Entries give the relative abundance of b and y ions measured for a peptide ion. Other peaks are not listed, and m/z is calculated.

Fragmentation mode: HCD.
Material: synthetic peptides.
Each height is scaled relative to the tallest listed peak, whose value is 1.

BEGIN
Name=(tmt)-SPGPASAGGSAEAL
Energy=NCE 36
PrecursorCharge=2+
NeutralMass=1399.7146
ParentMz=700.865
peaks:
1198.590, 0.13 b12
1069.548, 0.15 b11
998.510, 0.30 b10
911.478, 0.35 b9
854.457, 0.39 b8
797.435, 0.54 b7
726.398, 0.82 b6
639.366, 1.00 b5
471.276, 0.49 b3
317.202, 0.69 b1
203.139, 0.28 y2
132.102, 0.37 y1
END

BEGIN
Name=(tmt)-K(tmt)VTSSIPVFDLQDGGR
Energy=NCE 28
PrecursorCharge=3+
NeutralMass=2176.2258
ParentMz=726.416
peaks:
1103.548, 0.29 y10
1074.692, 0.09 b6
1006.495, 0.03 y9
961.608, 0.03 b5
945.043, 0.08 b13^2
907.427, 0.09 y8
887.529, 0.01 b12^2
823.500, 0.02 b11^2
766.958, 0.19 b10^2
760.358, 0.05 y7
709.445, 0.05 b9^2
645.331, 0.16 y6
635.910, 0.14 b8^2
608.820, 0.01 y11^2
586.376, 0.04 b7^2
552.278, 0.27 y10^2
537.850, 1.00 b6^2
532.247, 0.03 y5
481.308, 0.31 b5^2
437.792, 0.04 b4^2
404.189, 0.03 y4
394.276, 0.06 b3^2
343.752, 0.04 b2^2
294.218, 0.02 b1^2
289.162, 0.23 y3
175.119, 0.02 y1
END

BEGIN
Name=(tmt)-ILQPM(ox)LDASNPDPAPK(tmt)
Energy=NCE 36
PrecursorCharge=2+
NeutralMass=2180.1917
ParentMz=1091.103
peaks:
1597.809, 0.01 y13
1540.788, 0.04 b12
1328.708, 0.04 b10
1240.637, 0.03 y10
1214.665, 0.01 b9
1127.633, 0.02 b8
1125.610, 0.05 y9
1056.596, 0.05 b7
1054.573, 0.03 y8
967.541, 0.04 y7
941.569, 0.02 b6
853.498, 0.17 y6
828.485, 0.02 b5
756.445, 0.02 y5
681.450, 0.01 b4
641.418, 1.00 y4
584.397, 0.51 b3
544.366, 0.07 y3
473.328, 0.91 y2
456.338, 0.27 b2
376.276, 0.09 y1
343.254, 0.25 b1
END

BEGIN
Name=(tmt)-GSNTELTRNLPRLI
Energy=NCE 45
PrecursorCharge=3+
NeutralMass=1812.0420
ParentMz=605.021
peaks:
932.489, 0.05 b7
831.441, 0.16 b6
763.936, 0.09 y13^2
725.467, 0.36 y6
718.357, 1.00 b5
706.888, 0.21 b11^2
663.399, 0.06 y11^2
658.362, 0.18 b10^2
611.424, 0.23 y5
601.820, 0.70 b9^2
589.314, 0.86 b4
544.799, 0.36 b8^2
498.340, 0.77 y4
491.811, 0.17 y8^2
488.267, 0.78 b3
401.287, 0.21 y3
374.224, 0.38 b2
287.192, 0.18 b1
245.186, 0.13 y2
132.102, 0.17 y1
END

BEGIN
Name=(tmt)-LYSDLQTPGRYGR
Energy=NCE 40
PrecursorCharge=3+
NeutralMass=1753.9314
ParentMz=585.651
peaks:
1249.628, 0.01 y11
1050.567, 0.01 b7
1047.569, 0.01 y9
949.519, 0.08 b6
934.485, 0.02 y8
821.461, 0.18 b5
806.427, 0.04 y7
790.917, 0.04 b12^2
762.406, 0.02 b11^2
708.377, 1.00 b4
706.849, 0.08 y12^2
705.379, 0.12 y6
680.875, 0.01 b10^2
625.318, 0.03 y11^2
608.326, 0.01 y5
593.350, 0.08 b3
581.802, 0.02 y10^2
524.288, 0.35 y9^2
506.318, 0.11 b2
467.746, 0.03 y8^2
403.717, 0.03 y7^2
395.204, 0.10 y3
353.193, 0.12 y6^2
343.254, 0.18 b1
232.140, 0.04 y2
175.119, 0.16 y1
END

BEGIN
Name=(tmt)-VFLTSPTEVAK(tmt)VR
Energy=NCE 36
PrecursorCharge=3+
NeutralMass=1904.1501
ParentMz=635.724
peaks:
1576.926, 0.03 y12
1429.858, 0.05 y11
1316.774, 0.22 y10
1274.719, 0.03 b10
1215.726, 0.20 y9
1203.682, 0.02 b9
1128.694, 0.41 y8
1104.614, 0.15 b8
1031.641, 0.10 y7
975.571, 0.07 b7
930.593, 0.10 y6
874.524, 1.00 b6
866.026, 0.21 b12^2
816.492, 0.22 b11^2
801.551, 0.16 y5
788.967, 0.83 y12^2
777.471, 0.51 b5
715.432, 0.30 y11^2
702.482, 0.20 y4
690.439, 0.37 b4
658.890, 0.37 y10^2
631.445, 0.07 y3
608.367, 0.30 y9^2
589.391, 0.40 b3
564.851, 0.53 y8^2
516.324, 0.02 y7^2
476.307, 0.48 b2
465.800, 0.06 y6^2
401.279, 0.67 y5^2
351.745, 0.08 y4^2
329.239, 0.74 b1
316.226, 0.03 y3^2
274.187, 0.07 y2
175.119, 0.59 y1
END

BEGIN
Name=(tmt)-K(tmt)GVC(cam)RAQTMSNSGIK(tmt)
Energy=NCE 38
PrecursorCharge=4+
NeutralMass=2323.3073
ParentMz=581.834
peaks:
975.027, 0.03 b14^2
965.529, 0.03 y7
918.485, 0.19 b13^2
889.974, 0.06 b12^2
869.451, 0.04 y14^2
846.458, 0.21 b11^2
834.488, 0.11 y6
791.406, 0.02 y12^2
789.436, 0.12 b10^2
747.456, 0.11 y5
745.920, 0.10 b9^2
711.390, 0.06 y11^2
680.400, 0.11 b8^2
650.354, 0.05 b14^3
633.413, 0.30 y4
629.876, 0.05 b7^2
612.659, 0.16 b13^3
593.652, 0.22 b12^3
587.428, 0.01 b1
565.847, 0.08 b6^2
564.641, 0.38 b11^3
546.381, 0.54 y3
530.328, 0.03 b5^2
526.627, 0.20 b10^3
497.616, 0.12 b9^3
489.360, 0.25 y2
483.268, 0.02 y7^2
453.936, 0.12 b8^3
452.278, 0.02 b4^2
420.253, 0.04 b7^3
377.567, 0.01 b6^3
376.276, 1.00 y1
372.263, 0.05 b3^2
353.888, 0.03 b5^3
322.728, 0.02 b2^2
294.218, 0.04 b1^2
245.184, 0.02 y2^2
END

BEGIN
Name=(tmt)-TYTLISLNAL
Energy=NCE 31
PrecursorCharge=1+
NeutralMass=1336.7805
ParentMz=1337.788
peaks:
1206.693, 0.15 b9
1135.656, 0.26 b8
1021.613, 0.13 b7
908.529, 0.60 b6
821.497, 0.86 b5
708.413, 1.00 b4
595.329, 0.58 b3
494.281, 0.18 b2
331.218, 0.15 b1
END

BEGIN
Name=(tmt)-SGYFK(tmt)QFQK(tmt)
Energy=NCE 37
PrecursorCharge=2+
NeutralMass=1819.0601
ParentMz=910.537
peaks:
1503.872, 0.12 y8
1446.851, 0.07 y7
1444.799, 0.21 b8
1316.740, 0.22 b7
1283.788, 0.16 y6
1169.672, 0.42 b6
1136.719, 0.26 y5
1041.613, 0.40 b5
779.461, 0.54 y4
752.440, 0.27 y8^2
723.929, 0.11 y7^2
722.903, 0.22 b8^2
684.355, 0.34 b4
658.874, 0.12 b7^2
651.403, 0.62 y3
642.397, 0.15 y6^2
585.340, 0.18 b6^2
568.863, 0.12 y5^2
537.287, 0.56 b3
521.310, 0.14 b5^2
504.334, 0.53 y2
376.276, 1.00 y1
374.224, 0.29 b2
317.202, 0.36 b1
END

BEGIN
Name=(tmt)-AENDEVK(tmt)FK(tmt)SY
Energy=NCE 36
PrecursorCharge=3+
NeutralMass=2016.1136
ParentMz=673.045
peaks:
1244.689, 0.02 b7
1130.697, 0.09 y5
887.431, 0.22 b6
858.964, 0.11 y10^2
794.443, 0.09 y9^2
788.362, 0.43 b5
773.440, 0.36 y4
737.421, 0.06 y8^2
696.382, 0.09 b8^2
679.908, 0.40 y7^2
659.320, 1.00 b4
626.371, 0.32 y3
622.848, 0.25 b7^2
615.387, 0.22 y6^2
565.852, 0.11 y5^2
544.293, 0.14 b3
430.250, 0.33 b2
301.207, 0.32 b1
END

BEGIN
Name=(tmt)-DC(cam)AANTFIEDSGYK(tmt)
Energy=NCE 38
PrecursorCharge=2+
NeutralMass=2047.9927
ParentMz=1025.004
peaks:
1544.779, 0.02 y12
1510.668, 0.02 b12
1473.742, 0.04 y11
1453.647, 0.02 b11
1402.705, 0.06 y10
1366.615, 0.14 b10
1288.662, 0.07 y9
1251.588, 0.07 b9
1187.615, 0.11 y8
1122.545, 0.14 b8
1040.546, 0.17 y7
1009.461, 0.30 b7
927.462, 0.27 y6
862.393, 0.34 b6
798.419, 0.25 y5
761.345, 0.54 b5
683.393, 1.00 y4
647.302, 0.53 b4
596.361, 0.33 y3
576.265, 0.66 b3
539.339, 0.26 y2
505.228, 0.71 b2
376.276, 0.91 y1
345.197, 0.86 b1
END

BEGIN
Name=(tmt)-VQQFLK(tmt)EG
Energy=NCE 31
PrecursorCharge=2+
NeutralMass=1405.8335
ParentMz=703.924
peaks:
1078.609, 1.00 y7
950.551, 0.43 y6
845.508, 0.29 b5
822.492, 0.43 y5
732.424, 0.36 b4
675.424, 0.43 y4
666.408, 0.79 b7^2
601.887, 0.54 b6^2
585.356, 0.36 b3
562.340, 0.39 y3
539.808, 0.07 y7^2
457.297, 0.43 b2
329.239, 0.68 b1
END

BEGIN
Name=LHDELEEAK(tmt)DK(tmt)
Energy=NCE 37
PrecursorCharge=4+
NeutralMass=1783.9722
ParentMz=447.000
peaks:
737.346, 0.18 b6
608.304, 0.41 b5
589.345, 0.20 y6^2
524.824, 0.88 y5^2
495.220, 0.73 b4
491.303, 0.58 y2
460.302, 0.96 y4^2
424.784, 0.93 y3^2
376.276, 1.00 y1
366.177, 0.45 b3
251.150, 0.55 b2
END

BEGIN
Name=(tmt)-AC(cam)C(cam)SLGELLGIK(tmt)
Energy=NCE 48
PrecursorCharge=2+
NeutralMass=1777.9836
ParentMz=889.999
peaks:
1233.617, 0.03 b9
1120.533, 0.08 b8
1007.449, 0.41 b7
958.613, 0.03 y7
878.406, 0.35 b6
821.385, 0.21 b5
772.549, 0.04 y5
708.301, 0.46 b4
659.465, 0.13 y4
621.269, 0.40 b3
546.381, 0.32 y3
489.360, 0.14 y2
461.238, 0.60 b2
376.276, 1.00 y1
301.207, 0.97 b1
END